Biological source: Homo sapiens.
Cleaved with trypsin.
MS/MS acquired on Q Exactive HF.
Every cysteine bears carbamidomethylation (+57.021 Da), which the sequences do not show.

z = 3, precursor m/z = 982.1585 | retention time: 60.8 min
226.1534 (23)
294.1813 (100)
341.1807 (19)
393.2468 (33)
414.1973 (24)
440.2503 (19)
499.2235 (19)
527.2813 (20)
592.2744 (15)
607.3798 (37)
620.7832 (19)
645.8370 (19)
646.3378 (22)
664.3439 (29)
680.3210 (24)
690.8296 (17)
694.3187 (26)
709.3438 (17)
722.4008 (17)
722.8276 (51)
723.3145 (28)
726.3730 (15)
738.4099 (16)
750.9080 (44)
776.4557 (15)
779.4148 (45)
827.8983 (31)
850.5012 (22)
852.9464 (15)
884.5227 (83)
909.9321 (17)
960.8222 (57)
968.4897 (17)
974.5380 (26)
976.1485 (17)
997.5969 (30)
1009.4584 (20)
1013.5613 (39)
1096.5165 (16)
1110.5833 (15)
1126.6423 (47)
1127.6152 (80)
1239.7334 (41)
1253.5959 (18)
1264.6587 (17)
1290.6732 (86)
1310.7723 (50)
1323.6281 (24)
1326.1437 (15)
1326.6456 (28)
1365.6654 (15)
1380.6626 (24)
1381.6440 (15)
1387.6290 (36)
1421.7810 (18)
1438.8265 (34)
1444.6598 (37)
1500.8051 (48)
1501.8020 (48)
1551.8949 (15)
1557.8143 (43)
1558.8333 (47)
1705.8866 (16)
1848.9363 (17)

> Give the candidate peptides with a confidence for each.
KPDVSHGEM[+15.9949]VSGFGPIYNYKDTIVFK
Probability: 99%
Other candidates: -

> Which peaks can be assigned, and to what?
294.18 (y2), 1290.67 (y10), 1127.62 (y9), 960.82 (prec-CH4SO+++), 722.83 (b14++), 1501.80 (y12 isotope), 1500.81 (y12), 779.41 (y13++), 750.91 (y12++), 1557.81 (y13), 1013.56 (y8), 607.38 (y5), 1444.66 (b14), 1387.63 (b13), 393.25 (y3), 827.90 (b16++), 664.34 (b6), 1326.65 (b24++ isotope), 694.32 (b13++), 1323.63 (b13-CH4SO), 226.15 (b2), 850.50 (y7), 646.34 (b6-H2O), 527.28 (b5), 440.25 (b4), 645.84 (y10++), 499.22 (b9++), 620.78 (b12++), 341.18 (b3), 722.40 (y6), 1848.94 (y16), 976.15 (prec-H2O+++), 1096.52 (b10), 592.27 (b11++), 1326.14 (b24++), 852.95 (y14++), 1110.58 (y9-NH3)

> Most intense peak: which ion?
m/z 294.1813 = y2; the last 2 residues (FK), charge 1+.